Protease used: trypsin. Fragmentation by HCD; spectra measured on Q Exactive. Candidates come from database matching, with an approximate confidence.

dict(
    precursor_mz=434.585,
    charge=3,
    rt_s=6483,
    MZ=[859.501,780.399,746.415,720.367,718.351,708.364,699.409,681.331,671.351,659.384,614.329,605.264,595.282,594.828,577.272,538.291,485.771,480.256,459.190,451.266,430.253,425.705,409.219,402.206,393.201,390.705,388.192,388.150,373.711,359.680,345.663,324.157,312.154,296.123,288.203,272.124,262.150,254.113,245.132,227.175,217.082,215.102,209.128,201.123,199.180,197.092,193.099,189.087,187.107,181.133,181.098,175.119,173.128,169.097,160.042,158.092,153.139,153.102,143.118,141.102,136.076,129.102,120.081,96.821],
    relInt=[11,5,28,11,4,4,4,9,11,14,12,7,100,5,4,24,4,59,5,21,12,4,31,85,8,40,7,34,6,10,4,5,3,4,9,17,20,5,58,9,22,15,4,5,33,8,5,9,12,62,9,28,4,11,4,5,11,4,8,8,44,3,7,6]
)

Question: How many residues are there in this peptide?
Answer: Number of residues: 12.

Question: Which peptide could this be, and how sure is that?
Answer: {"LLSELSGGELKR": "99%"}

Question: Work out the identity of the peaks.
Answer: 158.092 -> y1-NH3; 175.119 -> y1; 199.180 -> a2; 227.175 -> b2; 373.711 -> y7++; 430.253 -> y8++; 485.771 -> y9-H2O++; 538.291 -> y10++; 594.828 -> y11++; 659.384 -> y6; 746.415 -> y7; 859.501 -> y8